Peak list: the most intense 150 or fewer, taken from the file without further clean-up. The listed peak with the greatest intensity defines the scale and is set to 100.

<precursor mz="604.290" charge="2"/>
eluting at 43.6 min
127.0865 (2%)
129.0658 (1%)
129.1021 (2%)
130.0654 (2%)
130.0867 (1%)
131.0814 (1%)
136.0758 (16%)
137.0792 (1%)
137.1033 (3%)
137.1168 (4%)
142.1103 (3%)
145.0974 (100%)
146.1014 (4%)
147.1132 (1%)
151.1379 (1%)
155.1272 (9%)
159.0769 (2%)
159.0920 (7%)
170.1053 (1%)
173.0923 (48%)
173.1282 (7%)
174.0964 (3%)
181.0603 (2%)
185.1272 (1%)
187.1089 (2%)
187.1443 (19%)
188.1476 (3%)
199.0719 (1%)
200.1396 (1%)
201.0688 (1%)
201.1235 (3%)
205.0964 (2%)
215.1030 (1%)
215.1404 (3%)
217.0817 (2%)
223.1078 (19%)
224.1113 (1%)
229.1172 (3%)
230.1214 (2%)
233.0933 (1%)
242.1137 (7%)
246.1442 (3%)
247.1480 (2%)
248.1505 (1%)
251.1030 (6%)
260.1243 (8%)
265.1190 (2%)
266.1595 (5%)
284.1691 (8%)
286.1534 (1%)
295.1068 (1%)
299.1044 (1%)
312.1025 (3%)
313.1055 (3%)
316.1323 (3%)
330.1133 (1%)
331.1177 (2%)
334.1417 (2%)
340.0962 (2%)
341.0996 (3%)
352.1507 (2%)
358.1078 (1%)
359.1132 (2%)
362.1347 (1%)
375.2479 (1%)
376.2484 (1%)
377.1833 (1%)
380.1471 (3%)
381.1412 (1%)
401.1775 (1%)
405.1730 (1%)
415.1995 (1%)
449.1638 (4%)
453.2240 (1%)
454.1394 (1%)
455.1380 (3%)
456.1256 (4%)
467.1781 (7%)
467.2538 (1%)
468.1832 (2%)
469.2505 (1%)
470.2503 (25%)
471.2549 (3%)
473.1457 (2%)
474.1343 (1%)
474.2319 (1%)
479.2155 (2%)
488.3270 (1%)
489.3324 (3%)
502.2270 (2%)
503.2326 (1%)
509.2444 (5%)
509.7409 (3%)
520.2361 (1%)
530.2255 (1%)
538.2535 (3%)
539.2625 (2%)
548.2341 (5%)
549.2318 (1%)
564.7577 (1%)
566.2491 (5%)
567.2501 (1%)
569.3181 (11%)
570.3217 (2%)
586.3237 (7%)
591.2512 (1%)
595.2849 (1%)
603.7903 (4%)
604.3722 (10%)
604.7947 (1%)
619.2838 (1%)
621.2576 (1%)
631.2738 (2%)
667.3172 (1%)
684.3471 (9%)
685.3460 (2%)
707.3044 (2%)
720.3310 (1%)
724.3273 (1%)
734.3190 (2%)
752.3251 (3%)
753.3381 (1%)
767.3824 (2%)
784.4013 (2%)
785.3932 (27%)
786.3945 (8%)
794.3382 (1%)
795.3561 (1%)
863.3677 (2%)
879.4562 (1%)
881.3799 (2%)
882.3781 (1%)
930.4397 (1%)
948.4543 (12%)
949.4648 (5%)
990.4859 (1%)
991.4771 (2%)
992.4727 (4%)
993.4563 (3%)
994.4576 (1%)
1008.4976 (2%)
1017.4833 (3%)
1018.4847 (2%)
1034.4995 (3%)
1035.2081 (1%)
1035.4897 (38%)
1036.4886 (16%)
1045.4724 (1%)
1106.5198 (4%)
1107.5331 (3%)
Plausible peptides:
1) TASYTDVWEK[Label:13C(6)15N(2)]	99%
Molecular formula: C48[13C]6H78N10[15N]2O19 | Calculated monoisotopic mass: 1206.5648 Da | Intensity explained: 69% | Observed mass: 1206.565 Da | Order not shown by the fragments: none
Annotated peaks:
internal AS-CO	131.0814
imm(Y)	136.0758
imm(Y) iso1	137.0792
y1-H2O	137.1168
a2	145.0974
a2 iso1	146.1014
y1	155.1272
internal AS	159.0769
imm(W)	159.0920
b2	173.0923
b2 iso1	174.0964
internal DV-CO	187.1089
internal TD-H2O	199.0719
internal DV	215.1030
internal TD	217.0817
internal SY-CO	223.1078
internal SY-CO iso1	224.1113
internal SY-H2O	233.0933
b3-H2O	242.1137
internal SY	251.1030
b3	260.1243
internal YT	265.1190
y2-H2O	266.1595
y2	284.1691
internal VW	286.1534
internal WE	316.1323
internal SYT-H2O	334.1417
internal SYT	352.1507
internal YTD-H2O	362.1347
internal YTD	380.1471
b4-H2O	405.1730
internal VWE	415.1995
y3-NH3	453.2240
internal SYTD	467.1781
internal SYTD iso1	468.1832
y3	470.2503
y3 iso1	471.2549
internal YTDV	479.2155
internal TDVW	502.2270
internal TDVW iso1	503.2326
y8-H2O²⁺	509.2444
internal DVWE	530.2255
y4	569.3181
y4 iso1	570.3217
p-H2O²⁺	595.2849
b6-H2O	621.2576
y5-NH3	667.3172
y5	684.3471
y5 iso1	685.3460
y6-H2O	767.3824
y6	785.3932
y6 iso1	786.3945
y7-H2O	930.4397
y7	948.4543
y7 iso1	949.4648
y8-H2O	1017.4833
y8-H2O iso1	1018.4847
y8	1035.4897
y8 iso1	1036.4886
y9	1106.5198

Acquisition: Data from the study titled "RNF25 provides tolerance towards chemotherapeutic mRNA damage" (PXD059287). The sample analysed here came from Homo sapiens. The study asks how cells tolerate RNA damage caused by the chemotherapeutic nucleoside analogue azacytidine, and identifies RNF25 as a resistance factor and GCN1/GCN2 as mediators of the integrated stress response. Triple-SILAC-labelled HAP1 cells of different genotypes (control AAVS, RNF25, GCN1 or GCN2 knockout) were treated with cytidine or azacytidine for 4 hours. Labels were pooled, and ubiquitylome (diGly) and phosphoproteome enrichments were analysed. Sample conditions: strain: HAP1; material: cells; dose: 5 µM; time: 4 hours; extract: diGly (ubiquitin remnant) peptide enrichment. The enzyme used for digestion was trypsin. Mass spectrometer: Q Exactive Plus. Fragmentation method: HCD.